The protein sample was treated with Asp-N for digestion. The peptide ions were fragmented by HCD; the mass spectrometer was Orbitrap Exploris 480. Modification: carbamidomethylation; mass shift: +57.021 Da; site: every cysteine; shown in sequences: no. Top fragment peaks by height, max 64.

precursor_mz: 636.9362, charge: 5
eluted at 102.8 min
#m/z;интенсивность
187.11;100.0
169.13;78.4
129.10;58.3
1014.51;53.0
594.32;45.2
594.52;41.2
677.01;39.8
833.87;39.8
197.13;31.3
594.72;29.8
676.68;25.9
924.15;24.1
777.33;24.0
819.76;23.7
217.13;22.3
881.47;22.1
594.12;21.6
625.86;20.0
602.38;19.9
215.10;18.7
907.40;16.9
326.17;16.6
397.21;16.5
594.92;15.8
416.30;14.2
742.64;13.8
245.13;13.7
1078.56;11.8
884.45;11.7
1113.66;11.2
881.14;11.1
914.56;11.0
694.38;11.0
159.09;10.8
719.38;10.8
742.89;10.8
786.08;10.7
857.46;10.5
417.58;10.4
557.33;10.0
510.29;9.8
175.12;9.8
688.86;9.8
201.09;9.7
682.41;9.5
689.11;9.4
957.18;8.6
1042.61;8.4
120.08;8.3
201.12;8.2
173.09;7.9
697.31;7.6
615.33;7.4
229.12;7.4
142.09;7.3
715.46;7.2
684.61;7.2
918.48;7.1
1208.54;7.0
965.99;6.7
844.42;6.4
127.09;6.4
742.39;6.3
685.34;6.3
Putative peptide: DVPVEALTTVKPYCN[+0.9840]EIHAQAQLWLKR
Probability correct: 0.95
Modified residues: deamidation on N15; Formula: C143H226N38O42S; Calculated mass: 3179.6438 Da; Error: +0.3 ppm; Share of listed intensity explained: 60%; Cleavages seen: 20 of 26; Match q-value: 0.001; Order not fixed by the main ion series: D1-V2, T9-V10, C14-E16, A21-Q22, L25-K26
Assigned peaks: {"imm(W)": 159.09, "y1": 175.12, "a2": 187.11, "b2": 215.10, "internal PVE": 326.17, "internal PVEA": 397.21, "y3": 416.30, "y10^3": 417.58, "internal PVEAL": 510.29, "y9^2": 557.33, "y25^5": 594.12, "y25^5 13C": 594.32, "y25^5 13C2": 594.52, "y25^5 13C3": 594.72, "y4": 602.38, "b12^2": 625.86, "y16^3": 676.68, "y16^3 13C": 677.01, "y11^2": 682.41, "y5": 715.46, "y17^3": 719.38, "y19^3": 786.08, "y20^3": 819.76, "y21^3": 857.46, "y22^3": 881.14, "y22^3 13C": 881.47, "y14^2": 884.45, "y7": 914.56, "y23^3": 924.15, "y24^3": 957.18, "b17^2": 965.99, "y16^2": 1014.51, "y8": 1042.61, "y17^2": 1078.56, "y9": 1113.66}